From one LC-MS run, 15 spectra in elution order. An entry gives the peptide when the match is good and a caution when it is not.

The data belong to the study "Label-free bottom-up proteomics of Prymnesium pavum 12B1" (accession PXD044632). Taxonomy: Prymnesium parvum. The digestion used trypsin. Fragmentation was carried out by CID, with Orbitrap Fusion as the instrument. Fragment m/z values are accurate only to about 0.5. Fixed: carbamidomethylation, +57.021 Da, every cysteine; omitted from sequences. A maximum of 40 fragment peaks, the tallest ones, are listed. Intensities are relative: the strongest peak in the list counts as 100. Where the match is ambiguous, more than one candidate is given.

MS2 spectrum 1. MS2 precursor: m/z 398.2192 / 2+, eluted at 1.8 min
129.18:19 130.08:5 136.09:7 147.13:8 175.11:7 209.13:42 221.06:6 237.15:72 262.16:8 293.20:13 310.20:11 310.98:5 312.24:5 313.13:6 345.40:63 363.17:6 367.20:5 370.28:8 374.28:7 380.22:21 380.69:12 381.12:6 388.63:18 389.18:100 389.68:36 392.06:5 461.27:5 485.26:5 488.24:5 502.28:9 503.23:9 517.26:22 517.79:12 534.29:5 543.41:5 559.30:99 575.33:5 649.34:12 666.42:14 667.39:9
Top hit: HVPVTDK - high
Elemental formula: C35H58N10O11
Bond coverage: 4 of 6
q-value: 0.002
Protein: CBS domain-containing protein (AB1Y20_004148, A0AB34J731)
Species: Prymnesium parvum
What each peak is: 147.13: y1, 262.16: y2, 363.17: y3, 559.30: y5, 237.15: b2, 534.29: b5, 649.34: b6, 129.18: y1-H2O, 209.13: a2, 389.18: precursor-H2O^2+

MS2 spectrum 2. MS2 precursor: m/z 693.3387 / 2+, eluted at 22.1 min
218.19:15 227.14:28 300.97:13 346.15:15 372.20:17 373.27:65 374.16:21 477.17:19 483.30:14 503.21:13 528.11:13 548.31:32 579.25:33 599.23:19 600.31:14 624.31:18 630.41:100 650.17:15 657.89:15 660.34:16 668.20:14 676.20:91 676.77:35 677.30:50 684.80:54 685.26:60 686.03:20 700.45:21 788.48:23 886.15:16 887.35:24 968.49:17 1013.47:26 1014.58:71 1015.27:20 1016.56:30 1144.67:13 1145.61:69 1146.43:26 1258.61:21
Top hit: KLEEGETPEPEK - very high
Elemental formula: C59H96N14O24
Bond coverage: 6 of 11
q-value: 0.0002
Protein: 40S ribosomal protein S8 (AB1Y20_020373, A0AB34JWR5)
Species: Prymnesium parvum
What each peak is: 373.27: y3, 599.23: y5, 700.45: y6, 886.15: y8, 1015.27: y9, 1144.67: y10, 1013.47: b9, 483.30: b4-NH3, 668.20: b6-H2O, 685.26: precursor-NH3^2+, 374.16: y3 iso1

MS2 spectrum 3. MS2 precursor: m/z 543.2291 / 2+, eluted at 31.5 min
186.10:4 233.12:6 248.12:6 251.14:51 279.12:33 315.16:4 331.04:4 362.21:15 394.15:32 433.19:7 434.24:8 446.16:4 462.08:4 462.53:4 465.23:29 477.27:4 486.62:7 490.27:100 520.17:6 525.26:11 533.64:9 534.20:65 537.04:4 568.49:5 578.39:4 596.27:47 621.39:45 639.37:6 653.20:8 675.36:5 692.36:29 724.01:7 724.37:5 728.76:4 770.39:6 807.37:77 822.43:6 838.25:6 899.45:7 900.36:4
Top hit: DYDAMGANTK - very high
Elemental formula: C44H68N12O18S
Bond coverage: 7 of 9
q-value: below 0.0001
Protein: RuvB-like helicase (AB1Y20_021979, A0AB34JHG6)
Species: Prymnesium parvum
What each peak is: 248.12: y2, 362.21: y3, 433.19: y4, 490.27: y5, 621.39: y6, 692.36: y7, 807.37: y8, 279.12: b2, 394.15: b3, 465.23: b4, 596.27: b5, 653.20: b6, 724.37: b7, 838.25: b8, 675.36: y7-NH3, 251.14: a2, 534.20: precursor-H2O^2+

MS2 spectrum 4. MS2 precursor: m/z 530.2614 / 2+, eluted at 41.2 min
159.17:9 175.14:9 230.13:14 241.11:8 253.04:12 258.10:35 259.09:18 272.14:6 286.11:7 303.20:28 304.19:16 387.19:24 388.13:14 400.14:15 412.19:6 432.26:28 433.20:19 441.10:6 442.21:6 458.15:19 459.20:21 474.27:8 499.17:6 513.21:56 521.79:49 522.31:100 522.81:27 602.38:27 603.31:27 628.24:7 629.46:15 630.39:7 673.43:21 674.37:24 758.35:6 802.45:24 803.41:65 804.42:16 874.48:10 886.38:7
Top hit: WAEAAVEQR - very high
Elemental formula: C46H70N14O15
Bond coverage: 6 of 8
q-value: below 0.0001
Protein: Arginosuccinase (AB1Y20_010245, A0AB34K6M7)
Species: Prymnesium parvum
What each peak is: 175.14: y1, 303.20: y2, 432.26: y3, 602.38: y5, 673.43: y6, 802.45: y7, 258.10: b2, 387.19: b3, 458.15: b4, 628.24: b6, 286.11: y2-NH3, 241.11: b2-NH3, 230.13: a2

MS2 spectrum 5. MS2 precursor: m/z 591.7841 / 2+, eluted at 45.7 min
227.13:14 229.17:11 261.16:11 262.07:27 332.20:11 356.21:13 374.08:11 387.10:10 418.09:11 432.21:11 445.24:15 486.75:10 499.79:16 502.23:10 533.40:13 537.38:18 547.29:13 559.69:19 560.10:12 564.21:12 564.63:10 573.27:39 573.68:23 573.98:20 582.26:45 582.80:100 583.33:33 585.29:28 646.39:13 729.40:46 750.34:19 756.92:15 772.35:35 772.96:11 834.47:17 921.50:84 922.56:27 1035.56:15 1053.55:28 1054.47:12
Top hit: TCSSTLTDLGK - very high
Elemental formula: C47H83N13O20S
Bond coverage: 5 of 10
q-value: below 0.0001
Protein: Dynein heavy chain (AB1Y20_007882, A0AB34IW81)
Species: Prymnesium parvum
What each peak is: 432.21: y4, 533.40: y5, 646.39: y6, 834.47: y8, 921.50: y9, 262.07: b2, 418.09: b4-H2O or y8^2+, 582.80: precursor-H2O^2+, 922.56: y9 iso1

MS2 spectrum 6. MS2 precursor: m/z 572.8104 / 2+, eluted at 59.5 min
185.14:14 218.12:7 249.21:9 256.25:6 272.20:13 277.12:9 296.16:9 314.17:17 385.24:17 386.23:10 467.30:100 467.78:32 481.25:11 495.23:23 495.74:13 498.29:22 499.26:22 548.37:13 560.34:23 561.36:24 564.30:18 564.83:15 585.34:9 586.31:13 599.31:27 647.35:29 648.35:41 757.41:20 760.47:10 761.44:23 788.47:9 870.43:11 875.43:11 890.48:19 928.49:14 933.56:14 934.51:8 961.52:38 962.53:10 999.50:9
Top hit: ALAELSGDGIAK - very high
Elemental formula: C49H85N13O18
Bond coverage: 7 of 11
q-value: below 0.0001
Protein: Dihydrolipoyl dehydrogenase (AB1Y20_010686, A0AB34IQE0)
Species: Prymnesium parvum
What each peak is: 218.12: y2, 560.34: y6, 647.35: y7, 760.47: y8, 185.14: b2, 256.25: b3, 385.24: b4, 498.29: b5, 585.34: b6, 757.41: b8, 481.25: y10^2+ or b5-NH3

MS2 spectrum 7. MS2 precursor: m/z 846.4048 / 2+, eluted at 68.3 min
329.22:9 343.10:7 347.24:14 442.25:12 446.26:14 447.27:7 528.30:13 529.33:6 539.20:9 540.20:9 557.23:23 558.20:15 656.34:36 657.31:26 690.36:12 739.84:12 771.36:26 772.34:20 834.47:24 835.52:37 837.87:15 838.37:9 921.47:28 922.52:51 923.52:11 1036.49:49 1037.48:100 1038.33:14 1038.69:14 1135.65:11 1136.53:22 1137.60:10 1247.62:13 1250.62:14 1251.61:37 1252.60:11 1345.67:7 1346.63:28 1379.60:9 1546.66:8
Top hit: VDVQDVDSPYQVEAK - very high
Elemental formula: C73H114N18O28
Bond coverage: 8 of 14
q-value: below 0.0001
What each peak is: 347.24: y3, 446.26: y4, 834.47: y7, 921.47: y8, 1036.49: y9, 1135.65: y10, 1250.62: y11, 739.84: y13^2+, 442.25: b4, 557.23: b5, 656.34: b6, 771.36: b7, 1345.67: b12, 329.22: y3-H2O, 539.20: b5-H2O, 540.20: b5-NH3, 838.37: precursor-NH3^2+

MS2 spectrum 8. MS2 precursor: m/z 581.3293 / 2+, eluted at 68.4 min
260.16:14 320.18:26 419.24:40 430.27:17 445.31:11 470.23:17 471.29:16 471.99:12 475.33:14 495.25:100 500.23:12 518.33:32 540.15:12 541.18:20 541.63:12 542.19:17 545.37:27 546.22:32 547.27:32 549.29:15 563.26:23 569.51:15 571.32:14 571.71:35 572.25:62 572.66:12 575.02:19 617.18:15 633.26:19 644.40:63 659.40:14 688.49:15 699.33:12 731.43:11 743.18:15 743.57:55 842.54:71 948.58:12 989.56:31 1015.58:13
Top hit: TAM[+15.9949]VVVDGIIK - very high
Elemental formula: C51H92N12O16S
Bond coverage: 8 of 10
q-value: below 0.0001
Protein: Uncharacterized protein (AB1Y20_022532, A0AB34JJW2)
Species: Prymnesium parvum
What each peak is: 260.16: y2, 430.27: y4, 545.37: y5, 644.40: y6, 743.57: y7, 842.54: y8, 989.56: y9, 495.25: y9^2+, 320.18: b3, 419.24: b4, 518.33: b5, 1015.58: b10, 500.23: b5-H2O, 572.25: precursor-H2O^2+

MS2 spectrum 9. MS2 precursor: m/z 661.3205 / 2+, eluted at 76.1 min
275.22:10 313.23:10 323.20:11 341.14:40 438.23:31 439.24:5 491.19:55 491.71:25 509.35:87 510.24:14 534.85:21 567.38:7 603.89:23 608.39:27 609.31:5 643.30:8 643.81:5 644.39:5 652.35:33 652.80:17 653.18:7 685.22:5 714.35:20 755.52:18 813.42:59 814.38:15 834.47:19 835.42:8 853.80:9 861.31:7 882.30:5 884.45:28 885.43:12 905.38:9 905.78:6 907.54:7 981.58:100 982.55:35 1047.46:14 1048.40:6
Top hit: [-17.0265]-QAASPEFVAYQK - very high
Elemental formula: C61H88N14O19
Bond coverage: 6 of 11
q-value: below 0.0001
Protein: Serine hydroxymethyltransferase (AB1Y20_017475, A0AB34JP43)
Species: Prymnesium parvum
What each peak is: 275.22: y2, 509.35: y4, 608.39: y5, 755.52: y6, 981.58: y8, 534.85: y9^2+, 341.14: b4, 567.38: b6, 714.35: b7, 813.42: b8, 1047.46: b10, 323.20: b4-H2O, 313.23: a4, 438.23: y3 or b5, 491.19: y8^2+ or y4-H2O, 884.45: y7 or b9, 652.35: precursor-H2O^2+, 510.24: y4 iso1, 609.31: y5 iso1, 814.38: b8 iso1, 982.55: y8 iso1, 1048.40: b10 iso1

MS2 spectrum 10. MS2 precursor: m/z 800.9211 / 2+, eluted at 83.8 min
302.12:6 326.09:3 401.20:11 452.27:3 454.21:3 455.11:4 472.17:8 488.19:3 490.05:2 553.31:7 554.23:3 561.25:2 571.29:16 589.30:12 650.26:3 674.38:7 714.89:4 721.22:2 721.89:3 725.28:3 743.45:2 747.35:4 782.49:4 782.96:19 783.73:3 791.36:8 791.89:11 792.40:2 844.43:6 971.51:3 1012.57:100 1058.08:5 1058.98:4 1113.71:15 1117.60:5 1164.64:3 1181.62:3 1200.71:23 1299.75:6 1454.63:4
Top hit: TAEVSTPAGIDDIIAK - very high
Elemental formula: C69H117N17O26
Bond coverage: 8 of 15
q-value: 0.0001
Protein: Serine/threonine-protein phosphatase (AB1Y20_008821, A0AB34IUE2)
Species: Prymnesium parvum
What each peak is: 674.38: y6, 844.43: y8, 1012.57: y10, 1113.71: y11, 1200.71: y12, 1299.75: y13, 714.89: y14^2+, 302.12: b3, 401.20: b4, 488.19: b5, 589.30: b6, 1454.63: b15, 571.29: b6-H2O, 561.25: a6, 791.89: precursor-H2O^2+

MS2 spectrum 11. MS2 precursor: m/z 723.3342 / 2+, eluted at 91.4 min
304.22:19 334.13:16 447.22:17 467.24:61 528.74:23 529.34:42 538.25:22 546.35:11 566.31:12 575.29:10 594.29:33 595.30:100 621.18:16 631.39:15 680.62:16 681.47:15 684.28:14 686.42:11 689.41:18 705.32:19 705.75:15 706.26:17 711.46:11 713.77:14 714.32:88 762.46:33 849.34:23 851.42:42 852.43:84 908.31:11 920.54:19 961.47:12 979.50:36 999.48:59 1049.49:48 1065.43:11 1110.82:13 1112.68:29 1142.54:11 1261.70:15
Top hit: GFELFQEGAYER - very high
Elemental formula: C66H92N16O21
Bond coverage: 7 of 11
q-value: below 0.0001
Protein: Uncharacterized protein (AB1Y20_011361, A0AB34IPB8)
Species: Prymnesium parvum
What each peak is: 304.22: y2, 467.24: y3, 538.25: y4, 595.30: y5, 852.43: y7, 999.48: y8, 1112.68: y9, 334.13: b3, 447.22: b4, 594.29: b5, 851.42: b7, 908.31: b8, 979.50: b9, 1142.54: b10, 705.32: b6-NH3, 961.47: b9-H2O, 566.31: a5, 714.32: precursor-H2O^2+

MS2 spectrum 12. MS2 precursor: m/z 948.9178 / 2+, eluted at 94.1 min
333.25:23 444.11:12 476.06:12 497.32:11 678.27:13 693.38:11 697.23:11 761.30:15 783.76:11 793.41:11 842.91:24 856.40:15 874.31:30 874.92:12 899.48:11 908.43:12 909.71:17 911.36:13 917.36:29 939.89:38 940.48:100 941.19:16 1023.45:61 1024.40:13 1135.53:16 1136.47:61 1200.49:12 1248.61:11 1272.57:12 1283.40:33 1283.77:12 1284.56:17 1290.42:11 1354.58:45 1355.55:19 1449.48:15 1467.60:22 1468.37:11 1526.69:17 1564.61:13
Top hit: VLGCLAM[+15.9949]IDDDETDWK - very high
Elemental formula: C80H125N19O30S2
Bond coverage: 11 of 15
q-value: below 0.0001
Protein: inorganic diphosphatase (AB1Y20_020116, A0AB34JWA3)
Species: Prymnesium parvum
What each peak is: 333.25: y2, 678.27: y5, 793.41: y6, 908.43: y7, 1023.45: y8, 1136.47: y9, 1283.40: y10, 1354.58: y11, 1467.60: y12, 842.91: y14^2+, 899.48: y15^2+, 761.30: b7, 874.31: b8, 1564.61: b14, 856.40: b8-H2O, 1449.48: b13 or y12-H2O, 939.89: precursor-H2O^2+, 1024.40: y8 iso1, 1355.55: y11 iso1

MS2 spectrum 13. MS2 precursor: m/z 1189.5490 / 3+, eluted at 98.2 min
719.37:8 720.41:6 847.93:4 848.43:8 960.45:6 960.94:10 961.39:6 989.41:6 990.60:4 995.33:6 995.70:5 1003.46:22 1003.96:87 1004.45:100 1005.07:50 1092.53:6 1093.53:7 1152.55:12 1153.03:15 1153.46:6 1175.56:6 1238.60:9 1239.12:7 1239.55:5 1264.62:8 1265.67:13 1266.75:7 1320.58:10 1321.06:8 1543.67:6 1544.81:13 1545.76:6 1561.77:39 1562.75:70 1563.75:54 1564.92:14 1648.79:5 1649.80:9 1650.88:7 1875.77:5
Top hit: ILQASTSEVYGDPTVSPQPEEYWGNVNCNGVR - low
What each peak is: 719.37: y6, 989.41: y9, 1175.56: y10, 1003.46: y17^2+, 1092.53: b10, 1264.62: b12, 1648.79: b16, 1320.58: y11-H2O, 1543.67: b15-H2O, 1544.81: b15-NH3, 1561.77: b15 or b28^2+, 990.60: y9 iso1, 1545.76: b15-NH3 iso1

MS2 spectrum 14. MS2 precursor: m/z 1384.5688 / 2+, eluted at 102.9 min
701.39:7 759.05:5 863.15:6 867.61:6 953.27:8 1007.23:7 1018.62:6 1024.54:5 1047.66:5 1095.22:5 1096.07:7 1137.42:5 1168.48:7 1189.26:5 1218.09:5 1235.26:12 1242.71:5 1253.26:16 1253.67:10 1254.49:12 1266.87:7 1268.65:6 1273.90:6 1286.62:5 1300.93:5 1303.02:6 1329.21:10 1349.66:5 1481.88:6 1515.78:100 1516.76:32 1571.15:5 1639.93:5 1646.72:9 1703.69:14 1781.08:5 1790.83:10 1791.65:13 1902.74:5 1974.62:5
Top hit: AM[+15.9949]VDACNEASGMPGFNYACDFVTPK - high
Elemental formula: C117H174N30O40S4
Bond coverage: 6 of 24
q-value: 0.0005
Protein: Uncharacterized protein (AB1Y20_000961, A0AB34KAM7)
Species: Prymnesium parvum
What each peak is: 1515.78: y13, 1646.72: y14, 1703.69: y15, 1790.83: y16, 1168.48: y21^2+, 1253.26: b12, 1902.74: b18, 1235.26: b12-H2O, 1516.76: y13 iso1, 1791.65: y16 iso1

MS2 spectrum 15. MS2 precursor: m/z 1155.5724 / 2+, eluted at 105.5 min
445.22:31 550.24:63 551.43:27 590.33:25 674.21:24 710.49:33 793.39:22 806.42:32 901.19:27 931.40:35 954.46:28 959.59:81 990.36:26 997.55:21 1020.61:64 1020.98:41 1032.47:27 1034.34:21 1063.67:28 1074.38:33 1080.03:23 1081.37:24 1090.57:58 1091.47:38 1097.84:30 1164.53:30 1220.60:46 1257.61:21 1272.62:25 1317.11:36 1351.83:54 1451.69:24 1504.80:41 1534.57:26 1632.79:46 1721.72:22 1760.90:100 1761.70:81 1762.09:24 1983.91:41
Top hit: GVVAPYSGEVMGPLFGAGAPSIFS - high
Elemental formula: C107H160N24O31S
Bond coverage: 7 of 23
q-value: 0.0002
Protein: Chloroplast light harvesting protein (AB1Y20_020906, A0AB34JH78)
Species: Prymnesium parvum
What each peak is: 550.24: y5, 806.42: y9, 1220.60: y13, 1351.83: y14, 1983.91: y20, 674.21: b7, 959.59: b10, 1090.57: b11, 1504.80: b15, 1632.79: b17, 1760.90: b19, 551.43: y5 iso1, 1091.47: b11 iso1